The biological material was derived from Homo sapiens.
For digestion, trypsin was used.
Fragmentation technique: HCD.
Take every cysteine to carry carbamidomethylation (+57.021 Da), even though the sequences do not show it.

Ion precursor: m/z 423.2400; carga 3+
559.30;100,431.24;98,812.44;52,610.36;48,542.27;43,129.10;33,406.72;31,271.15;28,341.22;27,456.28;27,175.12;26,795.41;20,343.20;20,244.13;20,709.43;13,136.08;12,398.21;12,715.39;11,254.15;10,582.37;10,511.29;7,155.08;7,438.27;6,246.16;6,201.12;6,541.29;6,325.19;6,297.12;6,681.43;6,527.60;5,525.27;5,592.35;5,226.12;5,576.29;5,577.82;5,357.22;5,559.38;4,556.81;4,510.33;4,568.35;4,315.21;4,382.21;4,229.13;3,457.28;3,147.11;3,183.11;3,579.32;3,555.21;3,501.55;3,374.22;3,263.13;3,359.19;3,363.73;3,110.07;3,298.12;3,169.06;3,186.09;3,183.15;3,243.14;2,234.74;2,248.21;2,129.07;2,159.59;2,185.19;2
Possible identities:
#1 LDKVPGVQGQAR, 90%
Error: -4.9 ppm
Intensity explained: 73%
Bond coverage: 10 of 11
Observed mass: 1266.698 Da
Order taken from the database: D2-K3
What each peak is:
155.08 internal-PG
175.12 y1
186.09 internal-QG
201.12 a2
229.13 y2-NH3
244.13 internal-DK
246.16 y2
254.15 internal-VPG
343.20 internal-DKV
357.22 b3
374.22 y3
382.21 internal-PGVQ
398.21 y8-NH3(2+)
406.72 y8(2+)
431.24 y4
438.27 b4-H2O
456.28 b4
542.27 y5-NH3
559.30 y5
577.82 y11(2+)
582.37 a6
592.35 b6-H2O
610.36 b6
681.43 a7
709.43 b7
715.39 y7
795.41 y8-NH3
812.44 y8